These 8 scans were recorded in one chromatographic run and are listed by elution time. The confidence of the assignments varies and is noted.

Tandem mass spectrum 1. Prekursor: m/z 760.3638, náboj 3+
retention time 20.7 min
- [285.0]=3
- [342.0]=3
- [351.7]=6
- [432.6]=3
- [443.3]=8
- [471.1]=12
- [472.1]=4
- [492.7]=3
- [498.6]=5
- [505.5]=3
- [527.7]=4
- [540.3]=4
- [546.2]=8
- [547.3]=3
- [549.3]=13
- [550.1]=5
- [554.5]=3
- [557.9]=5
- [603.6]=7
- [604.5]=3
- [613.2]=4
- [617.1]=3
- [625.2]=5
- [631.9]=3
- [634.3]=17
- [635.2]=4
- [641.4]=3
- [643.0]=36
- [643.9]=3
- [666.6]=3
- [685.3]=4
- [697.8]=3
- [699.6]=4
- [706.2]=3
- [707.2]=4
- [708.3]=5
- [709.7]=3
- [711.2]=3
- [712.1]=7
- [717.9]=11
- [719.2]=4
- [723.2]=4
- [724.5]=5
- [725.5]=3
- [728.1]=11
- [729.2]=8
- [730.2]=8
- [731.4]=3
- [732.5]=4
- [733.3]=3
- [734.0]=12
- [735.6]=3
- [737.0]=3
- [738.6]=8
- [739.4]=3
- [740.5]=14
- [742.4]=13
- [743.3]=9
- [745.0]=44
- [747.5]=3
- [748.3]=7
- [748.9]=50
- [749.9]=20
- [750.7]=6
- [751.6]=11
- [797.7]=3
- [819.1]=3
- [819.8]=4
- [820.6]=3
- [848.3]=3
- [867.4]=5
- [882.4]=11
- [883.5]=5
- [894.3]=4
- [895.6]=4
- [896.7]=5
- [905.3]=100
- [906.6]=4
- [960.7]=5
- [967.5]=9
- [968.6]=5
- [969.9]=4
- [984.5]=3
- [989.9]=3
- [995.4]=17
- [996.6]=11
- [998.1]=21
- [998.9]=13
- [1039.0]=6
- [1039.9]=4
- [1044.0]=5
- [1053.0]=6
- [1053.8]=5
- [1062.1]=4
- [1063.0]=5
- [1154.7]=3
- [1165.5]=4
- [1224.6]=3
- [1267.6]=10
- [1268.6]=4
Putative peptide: GARGEP[Oxidation]GPSGLP[Oxidation]GP[Oxidation]P[Oxidation]GERGGP[Oxidation]GSR
Posterior probability: 75%
Neutral mass: 2278.070 Da
Fragment matches:
905.3	y19++
643.0	y13++
998.1	y21++
995.4	b11+
471.1	b5+
996.6	b11+ isotope
882.4	b10+
728.1	y15++
717.9	y22+++
1267.6	y13-NH3+
967.5	a11+
546.2	y6+
883.5	b10+ isotope
1165.5	b13+
1268.6	y13-NH3+ isotope
472.1	b5+ isotope
547.3	y6+ isotope
342.0	b4+
285.0	b3+

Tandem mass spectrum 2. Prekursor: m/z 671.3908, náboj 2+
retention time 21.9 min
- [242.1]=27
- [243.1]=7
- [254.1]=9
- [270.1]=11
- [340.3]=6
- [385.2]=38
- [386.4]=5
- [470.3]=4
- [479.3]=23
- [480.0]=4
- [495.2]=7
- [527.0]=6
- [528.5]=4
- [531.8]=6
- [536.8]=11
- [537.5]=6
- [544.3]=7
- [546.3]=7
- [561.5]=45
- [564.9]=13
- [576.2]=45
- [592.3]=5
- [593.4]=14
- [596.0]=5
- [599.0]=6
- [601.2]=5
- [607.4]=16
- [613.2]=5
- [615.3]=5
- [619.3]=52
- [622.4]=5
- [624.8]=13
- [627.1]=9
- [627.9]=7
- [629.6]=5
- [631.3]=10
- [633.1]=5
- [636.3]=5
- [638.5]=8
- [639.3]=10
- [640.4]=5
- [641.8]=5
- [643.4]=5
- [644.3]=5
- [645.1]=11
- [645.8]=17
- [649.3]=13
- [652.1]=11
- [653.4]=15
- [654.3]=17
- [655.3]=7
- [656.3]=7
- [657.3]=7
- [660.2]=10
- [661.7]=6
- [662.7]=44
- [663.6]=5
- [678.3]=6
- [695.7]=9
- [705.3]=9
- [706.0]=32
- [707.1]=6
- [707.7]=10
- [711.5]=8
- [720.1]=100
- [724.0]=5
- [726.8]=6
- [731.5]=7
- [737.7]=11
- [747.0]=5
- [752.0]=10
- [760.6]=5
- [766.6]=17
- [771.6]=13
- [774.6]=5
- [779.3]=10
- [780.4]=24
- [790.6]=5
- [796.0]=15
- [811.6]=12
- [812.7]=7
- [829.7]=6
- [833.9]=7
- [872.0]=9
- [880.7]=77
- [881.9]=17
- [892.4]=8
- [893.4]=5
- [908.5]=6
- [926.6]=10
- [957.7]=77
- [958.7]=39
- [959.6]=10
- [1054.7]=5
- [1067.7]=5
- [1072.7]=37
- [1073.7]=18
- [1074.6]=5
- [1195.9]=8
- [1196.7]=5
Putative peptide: [Carbamidomethyl]-VLDPEGKGTIKK
Posterior probability: 55%
Neutral mass: 1340.767 Da
Fragment matches:
957.7	y9+
662.7	p-H2O++
958.7	y9+ isotope
385.2	b3+
1072.7	y10+
242.1	a2+
479.3	y9++
1073.7	y10+ isotope
593.4	b5-H2O+ or y11++
536.8	y10++
270.1	b2+
779.3	b7-NH3+
1195.9	b11+
546.3	y5+
731.5	y7+
1196.7	b11+ isotope
1054.7	y10-H2O+
1067.7	b10+

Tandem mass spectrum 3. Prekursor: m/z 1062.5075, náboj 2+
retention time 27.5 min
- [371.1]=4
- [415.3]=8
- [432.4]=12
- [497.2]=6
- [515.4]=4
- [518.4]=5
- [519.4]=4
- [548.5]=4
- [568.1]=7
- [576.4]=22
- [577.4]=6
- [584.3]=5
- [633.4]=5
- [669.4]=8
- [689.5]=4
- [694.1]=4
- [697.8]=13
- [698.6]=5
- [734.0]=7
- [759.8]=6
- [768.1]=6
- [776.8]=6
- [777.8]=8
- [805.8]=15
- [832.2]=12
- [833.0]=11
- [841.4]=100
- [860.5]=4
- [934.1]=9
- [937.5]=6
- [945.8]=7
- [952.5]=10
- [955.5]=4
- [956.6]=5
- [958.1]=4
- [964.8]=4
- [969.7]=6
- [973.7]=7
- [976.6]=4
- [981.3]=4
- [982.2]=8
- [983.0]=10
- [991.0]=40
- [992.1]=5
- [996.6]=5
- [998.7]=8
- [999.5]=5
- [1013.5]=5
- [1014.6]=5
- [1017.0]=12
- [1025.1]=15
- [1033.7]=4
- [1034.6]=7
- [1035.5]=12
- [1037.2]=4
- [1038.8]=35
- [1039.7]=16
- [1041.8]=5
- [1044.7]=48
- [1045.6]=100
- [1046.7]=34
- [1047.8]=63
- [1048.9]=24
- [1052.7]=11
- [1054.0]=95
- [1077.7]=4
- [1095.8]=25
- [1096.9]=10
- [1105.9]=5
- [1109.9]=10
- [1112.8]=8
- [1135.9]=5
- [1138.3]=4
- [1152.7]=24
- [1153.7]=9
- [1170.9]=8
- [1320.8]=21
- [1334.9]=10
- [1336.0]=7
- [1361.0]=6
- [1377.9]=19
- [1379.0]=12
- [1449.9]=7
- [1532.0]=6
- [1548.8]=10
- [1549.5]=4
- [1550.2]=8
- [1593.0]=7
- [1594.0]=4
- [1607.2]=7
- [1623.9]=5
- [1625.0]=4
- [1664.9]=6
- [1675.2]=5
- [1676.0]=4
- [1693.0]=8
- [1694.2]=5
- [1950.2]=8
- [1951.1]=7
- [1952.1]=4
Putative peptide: GSP[Oxidation]GEAGSAGPAGPP[Oxidation]GLRGSP[Oxidation]GSR
Posterior probability: 35%
Alternative assignments: GSP[Oxidation]GEAGSAGPAGP[Oxidation]PGLRGSP[Oxidation]GSR, probability 5%
Neutral mass: 2123.000 Da
Fragment matches (best match):
841.4	y19++
1054.0	p-H2O++
991.0	y22++
576.4	y6+ or y12-H2O++
1320.8	y14-NH3+
1025.1	y23-H2O++
805.8	y18++
697.8	y15++
432.4	y4+
832.2	y19-H2O++
1548.8	b18+
934.1	y21++
1693.0	b20+
415.3	y4-NH3+
669.4	y14++
937.5	b12-H2O+
776.8	y17++
497.2	b6-H2O+
1694.2	b20+ isotope
955.5	b12+
515.4	b6+

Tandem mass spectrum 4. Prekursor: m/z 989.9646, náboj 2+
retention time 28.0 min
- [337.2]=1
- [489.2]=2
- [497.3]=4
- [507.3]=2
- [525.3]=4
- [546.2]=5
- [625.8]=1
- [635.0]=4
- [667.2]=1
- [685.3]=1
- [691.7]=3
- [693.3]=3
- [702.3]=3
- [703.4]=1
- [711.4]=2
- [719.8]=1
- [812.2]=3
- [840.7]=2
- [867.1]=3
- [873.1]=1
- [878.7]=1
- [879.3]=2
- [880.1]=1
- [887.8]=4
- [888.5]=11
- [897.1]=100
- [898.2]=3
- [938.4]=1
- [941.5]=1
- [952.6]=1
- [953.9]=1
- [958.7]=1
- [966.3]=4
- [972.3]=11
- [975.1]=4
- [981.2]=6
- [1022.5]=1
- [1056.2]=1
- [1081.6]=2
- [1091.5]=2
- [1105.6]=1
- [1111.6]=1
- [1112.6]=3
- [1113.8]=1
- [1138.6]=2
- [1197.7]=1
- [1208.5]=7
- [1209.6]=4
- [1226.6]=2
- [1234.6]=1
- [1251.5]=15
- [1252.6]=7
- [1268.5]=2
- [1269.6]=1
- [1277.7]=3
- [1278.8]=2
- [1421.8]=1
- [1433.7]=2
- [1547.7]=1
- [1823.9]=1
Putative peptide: GEP[Oxidation]GPSGLP[Oxidation]GPP[Oxidation]GERGGP[Oxidation]GSR
Posterior probability: 70%
Neutral mass: 1977.915 Da
Fragment matches:
897.1	y19++
1251.5	y13-NH3+
888.5	y9+
1252.6	y13-NH3+ isotope
981.2	p-H2O++
546.2	y6+
635.0	y13++
1277.7	b14+
691.7	y14++
812.2	y17++
702.3	y7+
693.3	b8-H2O+
1081.6	y11-NH3+
711.4	b8+
1278.8	b14+ isotope
703.4	y7+ isotope

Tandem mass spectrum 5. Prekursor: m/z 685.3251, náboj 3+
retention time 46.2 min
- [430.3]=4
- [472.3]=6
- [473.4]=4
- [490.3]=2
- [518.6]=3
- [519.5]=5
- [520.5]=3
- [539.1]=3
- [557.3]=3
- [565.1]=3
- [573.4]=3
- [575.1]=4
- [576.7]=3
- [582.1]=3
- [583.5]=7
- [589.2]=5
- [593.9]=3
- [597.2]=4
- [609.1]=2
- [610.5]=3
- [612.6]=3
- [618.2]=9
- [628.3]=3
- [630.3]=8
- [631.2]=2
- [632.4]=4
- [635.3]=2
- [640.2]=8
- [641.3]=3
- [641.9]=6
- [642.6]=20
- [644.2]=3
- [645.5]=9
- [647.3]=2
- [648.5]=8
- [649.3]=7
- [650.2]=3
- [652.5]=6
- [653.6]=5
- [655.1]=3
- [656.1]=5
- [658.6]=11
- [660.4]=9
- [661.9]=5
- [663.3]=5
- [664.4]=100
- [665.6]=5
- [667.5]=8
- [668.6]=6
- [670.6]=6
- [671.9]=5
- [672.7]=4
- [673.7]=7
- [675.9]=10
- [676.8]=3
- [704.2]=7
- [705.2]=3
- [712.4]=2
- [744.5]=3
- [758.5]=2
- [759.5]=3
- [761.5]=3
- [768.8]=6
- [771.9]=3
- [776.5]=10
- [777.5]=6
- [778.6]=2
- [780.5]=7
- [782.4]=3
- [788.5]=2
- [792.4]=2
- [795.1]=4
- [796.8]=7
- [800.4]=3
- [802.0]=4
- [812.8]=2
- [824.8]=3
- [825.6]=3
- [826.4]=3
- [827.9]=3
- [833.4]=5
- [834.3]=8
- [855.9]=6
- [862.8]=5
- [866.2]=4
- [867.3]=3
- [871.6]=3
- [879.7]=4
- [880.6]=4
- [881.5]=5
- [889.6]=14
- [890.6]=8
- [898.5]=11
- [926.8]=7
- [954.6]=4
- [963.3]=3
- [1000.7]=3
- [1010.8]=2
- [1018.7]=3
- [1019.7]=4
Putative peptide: [Carbamidomethyl]-AMKDEEKM[Oxidation]ELQEMQLK
Posterior probability: 50%
Alternative assignments: [Carbamidomethyl]-AM[Oxidation]KDEEKMELQEMQLK, probability 10%
Neutral mass: 2052.953 Da
Fragment matches (best match):
889.6	y7+ or b7+
776.5	y6+
648.5	y5+
777.5	y6+ isotope
632.4	b5+
761.5	b6+

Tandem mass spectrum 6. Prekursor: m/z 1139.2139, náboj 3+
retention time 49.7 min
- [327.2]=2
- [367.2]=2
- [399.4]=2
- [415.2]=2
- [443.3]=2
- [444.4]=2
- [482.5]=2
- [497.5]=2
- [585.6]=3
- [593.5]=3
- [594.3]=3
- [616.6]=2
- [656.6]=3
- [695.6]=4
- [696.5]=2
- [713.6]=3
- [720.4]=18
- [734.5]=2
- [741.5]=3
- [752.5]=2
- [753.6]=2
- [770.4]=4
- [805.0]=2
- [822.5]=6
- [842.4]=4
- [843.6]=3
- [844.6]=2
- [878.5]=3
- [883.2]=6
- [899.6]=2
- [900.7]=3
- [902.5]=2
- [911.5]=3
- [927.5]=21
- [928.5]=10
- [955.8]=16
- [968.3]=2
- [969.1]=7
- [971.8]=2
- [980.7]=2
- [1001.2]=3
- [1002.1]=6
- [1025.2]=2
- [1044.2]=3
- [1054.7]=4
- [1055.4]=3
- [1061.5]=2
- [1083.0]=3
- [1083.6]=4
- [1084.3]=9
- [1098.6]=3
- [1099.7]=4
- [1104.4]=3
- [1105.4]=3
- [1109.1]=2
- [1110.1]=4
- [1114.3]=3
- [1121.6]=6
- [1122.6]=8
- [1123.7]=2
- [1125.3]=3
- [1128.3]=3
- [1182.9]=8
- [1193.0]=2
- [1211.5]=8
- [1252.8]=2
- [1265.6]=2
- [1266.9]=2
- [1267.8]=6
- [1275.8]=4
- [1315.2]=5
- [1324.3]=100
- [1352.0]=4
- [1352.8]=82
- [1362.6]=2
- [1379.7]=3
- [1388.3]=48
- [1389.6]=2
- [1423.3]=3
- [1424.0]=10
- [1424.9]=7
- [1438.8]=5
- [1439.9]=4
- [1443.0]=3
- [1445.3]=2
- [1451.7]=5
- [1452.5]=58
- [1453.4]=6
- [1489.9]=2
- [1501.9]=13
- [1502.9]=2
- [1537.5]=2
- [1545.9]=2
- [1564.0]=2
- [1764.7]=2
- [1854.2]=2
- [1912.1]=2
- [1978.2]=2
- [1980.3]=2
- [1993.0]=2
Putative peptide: GNDGAVGAAGP[Oxidation]P[Oxidation]GPTGPTGPP[Oxidation]GFP[Oxidation]GAVGAKGEAGPQGAR
Posterior probability: 25%
Alternative assignments: GNDGAVGAAGPP[Oxidation]GP[Oxidation]TGPTGPP[Oxidation]GFP[Oxidation]GAVGAKGEAGPQGAR, probability 10%
Neutral mass: 3414.620 Da
Fragment matches (best match):
955.8	y21++
1122.6	a14+
1451.7	y33++
1438.8	y16+
1439.9	y16+ isotope
1110.1	b26++
1054.7	y23++
770.4	b10+
842.4	y9+
1423.3	y32++
1098.6	y12+
1083.0	y24++
415.2	b5+

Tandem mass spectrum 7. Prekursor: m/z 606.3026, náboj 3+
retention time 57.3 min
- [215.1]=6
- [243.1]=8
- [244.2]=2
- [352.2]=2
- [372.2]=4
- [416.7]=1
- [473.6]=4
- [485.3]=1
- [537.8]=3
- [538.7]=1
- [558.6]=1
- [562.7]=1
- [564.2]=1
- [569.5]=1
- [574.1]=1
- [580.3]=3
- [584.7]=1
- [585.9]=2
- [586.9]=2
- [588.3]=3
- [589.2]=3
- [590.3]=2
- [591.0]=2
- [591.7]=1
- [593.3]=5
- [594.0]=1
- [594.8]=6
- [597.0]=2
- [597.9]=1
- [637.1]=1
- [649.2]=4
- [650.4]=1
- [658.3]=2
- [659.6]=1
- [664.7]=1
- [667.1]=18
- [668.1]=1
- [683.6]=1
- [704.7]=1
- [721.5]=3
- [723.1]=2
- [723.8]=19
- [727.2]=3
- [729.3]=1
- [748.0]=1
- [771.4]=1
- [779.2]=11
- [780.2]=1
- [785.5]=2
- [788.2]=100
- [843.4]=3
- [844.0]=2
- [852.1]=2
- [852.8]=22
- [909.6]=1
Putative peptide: IEELEEEIEAER[Methyl]ASR
Posterior probability: 45%
Alternative assignments: IEELEEEIEAE[Methyl]RASR, probability 30%; IEELEEEIEAERASR[Methyl], probability 10%
Neutral mass: 1815.886 Da
Fragment matches (best match):
788.2	y13++
852.8	y14++
723.8	y12++
667.1	y11++
779.2	y13-H2O++ or y13-NH3++
243.1	b2+
215.1	a2+
473.6	y8++
372.2	b3+
843.4	y14-H2O++
537.8	y9++

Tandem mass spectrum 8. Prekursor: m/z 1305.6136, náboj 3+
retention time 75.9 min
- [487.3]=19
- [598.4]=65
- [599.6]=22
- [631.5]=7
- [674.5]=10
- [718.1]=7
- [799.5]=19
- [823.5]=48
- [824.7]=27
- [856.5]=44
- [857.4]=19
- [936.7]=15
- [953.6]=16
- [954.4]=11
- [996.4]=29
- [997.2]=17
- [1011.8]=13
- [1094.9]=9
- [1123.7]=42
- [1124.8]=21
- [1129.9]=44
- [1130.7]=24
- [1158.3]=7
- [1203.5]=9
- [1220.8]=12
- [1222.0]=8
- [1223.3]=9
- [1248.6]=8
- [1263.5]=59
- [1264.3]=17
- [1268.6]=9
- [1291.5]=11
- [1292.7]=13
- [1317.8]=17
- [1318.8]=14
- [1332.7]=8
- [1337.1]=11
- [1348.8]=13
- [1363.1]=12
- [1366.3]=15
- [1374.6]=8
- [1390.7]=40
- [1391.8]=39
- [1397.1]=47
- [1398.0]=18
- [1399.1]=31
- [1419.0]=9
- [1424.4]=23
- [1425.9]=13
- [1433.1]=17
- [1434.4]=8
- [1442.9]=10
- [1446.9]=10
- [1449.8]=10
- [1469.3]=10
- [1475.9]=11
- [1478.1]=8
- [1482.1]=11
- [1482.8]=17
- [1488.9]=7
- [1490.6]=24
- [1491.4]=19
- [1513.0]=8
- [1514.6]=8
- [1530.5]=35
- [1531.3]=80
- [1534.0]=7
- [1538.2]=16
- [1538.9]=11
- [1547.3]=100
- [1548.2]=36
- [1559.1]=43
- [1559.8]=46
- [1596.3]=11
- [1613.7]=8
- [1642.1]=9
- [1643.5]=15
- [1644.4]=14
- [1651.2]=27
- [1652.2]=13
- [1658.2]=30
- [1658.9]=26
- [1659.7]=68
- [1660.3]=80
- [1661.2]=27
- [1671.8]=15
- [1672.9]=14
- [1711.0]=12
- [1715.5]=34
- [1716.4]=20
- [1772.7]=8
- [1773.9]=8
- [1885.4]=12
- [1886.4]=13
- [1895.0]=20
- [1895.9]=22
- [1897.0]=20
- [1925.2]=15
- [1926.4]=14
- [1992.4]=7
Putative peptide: GRTGDSGPAGPP[Oxidation]GPP[Oxidation]GPP[Oxidation]GP[Oxidation]PGPPSGGYDFSFLPQPPQEK
Posterior probability: 30%
Alternative assignments: GRTGDSGPAGPP[Oxidation]GPP[Oxidation]GP[Oxidation]PGPP[Oxidation]GPPSGGYDFSFLPQPPQEK, probability 30%; GRTGDSGPAGPP[Oxidation]GPP[Oxidation]GPPGP[Oxidation]P[Oxidation]GPPSGGYDFSFLPQPPQEK, probability 5%; GRTGDSGPAGPP[Oxidation]GPP[Oxidation]GP[Oxidation]P[Oxidation]GPPGPPSGGYDFSFLPQPPQEK, probability 5%
Neutral mass: 3913.819 Da
Fragment matches (best match):
1659.7	b35++
598.4	y5+
1263.5	y24++
823.5	y7+
1397.1	y27++
1129.9	y21++
856.5	b10+
1559.1	y31++
1123.7	b13+
1390.7	b16+
1391.8	b16+ isotope
1530.5	y30++
824.7	y7+ isotope
1124.8	b13+ isotope
487.3	b5+
799.5	b9+
857.4	b10+ isotope
1317.8	y11+
953.6	b11+
936.7	y8+
1318.8	y11+ isotope
1011.8	b23++
1482.1	y29++
1772.7	y36++
1158.3	y22++
631.5	b7+

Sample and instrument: The sample was sourced from Mus musculus. Sample conditions: strain: C57BL/6J; material: soleus muscle; treatment: hypergravity. The sample was digested using trypsin. Acquired on LTQ Orbitrap Elite. Fragment m/z values are accurate only to about 0.5.